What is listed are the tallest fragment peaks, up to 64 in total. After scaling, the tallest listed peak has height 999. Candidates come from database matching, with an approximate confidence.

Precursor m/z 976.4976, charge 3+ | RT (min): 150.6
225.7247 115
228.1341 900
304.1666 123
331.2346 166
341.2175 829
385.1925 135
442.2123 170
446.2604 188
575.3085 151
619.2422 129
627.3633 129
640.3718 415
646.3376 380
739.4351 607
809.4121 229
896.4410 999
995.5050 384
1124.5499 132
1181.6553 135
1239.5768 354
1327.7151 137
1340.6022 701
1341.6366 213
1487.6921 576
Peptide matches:
- VQLLGEVPGMVGFLFTDEVSYAEDALK, high
Modifications: none
Chemical formula: C134H207N29O42S
Theoretical neutral mass: 2926.4674 Da
Explained intensity: 91%
Bond coverage: 16 of 26
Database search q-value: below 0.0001
Source protein: Glutamate--tRNA ligase (gltX, A0ACD4B1W0)
Position in protein: 386-412
Precursor neutral mass: 2926.471 Da
Order not shown by the fragments: V1-Q2, L4-E6, P8-F13, A25-K27
Peak labels:
896.4410,y8
228.1341,b2
341.2175,b3
1340.6022,y12
739.4351,b7
1487.6921,y13
640.3718,b6
995.5050,y9
646.3376,y6
1239.5768,y11
809.4121,y7
446.2604,y4
442.2123,int(PGMVG)
331.2346,y3
575.3085,y5
1327.7151,b13
385.1925,int(VPGM)
1124.5499,y10
304.1666,int(VGF)

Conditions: The analysed material came from Microbacterium sp. The sample: strain: HG3. Protease: trypsin. Spectrometer: Q Exactive HF.